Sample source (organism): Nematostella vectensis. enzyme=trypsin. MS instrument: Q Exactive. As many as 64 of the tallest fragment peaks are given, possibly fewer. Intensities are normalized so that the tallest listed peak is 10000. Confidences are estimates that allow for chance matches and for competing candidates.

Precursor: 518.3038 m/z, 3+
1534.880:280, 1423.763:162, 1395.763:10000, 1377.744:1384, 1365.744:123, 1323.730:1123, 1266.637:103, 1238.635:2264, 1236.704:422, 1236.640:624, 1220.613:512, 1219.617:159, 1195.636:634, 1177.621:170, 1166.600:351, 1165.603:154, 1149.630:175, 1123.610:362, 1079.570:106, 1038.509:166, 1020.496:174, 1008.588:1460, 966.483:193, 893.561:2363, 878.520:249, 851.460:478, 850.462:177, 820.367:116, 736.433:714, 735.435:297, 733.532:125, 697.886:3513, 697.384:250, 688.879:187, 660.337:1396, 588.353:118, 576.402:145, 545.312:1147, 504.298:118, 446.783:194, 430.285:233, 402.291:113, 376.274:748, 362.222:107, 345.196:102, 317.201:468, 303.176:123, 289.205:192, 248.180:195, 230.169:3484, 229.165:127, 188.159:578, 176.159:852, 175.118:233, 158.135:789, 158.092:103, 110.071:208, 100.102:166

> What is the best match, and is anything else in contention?
  [TMT6plex]-SLDDC[Carbamidomethyl]K[TMT6plex]K[TMT6plex]: high

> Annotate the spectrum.
m/z 376.274: y1
m/z 733.532: y2
m/z 893.561: y3
m/z 1008.588: y4
m/z 1123.610: y5
m/z 1236.704: y6
m/z 317.201: b1
m/z 430.285: b2
m/z 545.312: b3
m/z 660.337: b4
m/z 820.367: b5
m/z 1177.621: b6
m/z 289.205: a1
m/z 402.291: a2
m/z 1149.630: a6
m/z 230.169: intact tag

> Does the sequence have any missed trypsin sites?
Count: 1. Location: after K6.

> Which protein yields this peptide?
Integrin beta (NEMVEDRAFT_v1g91193, A7RRW0), residues 616 to 622.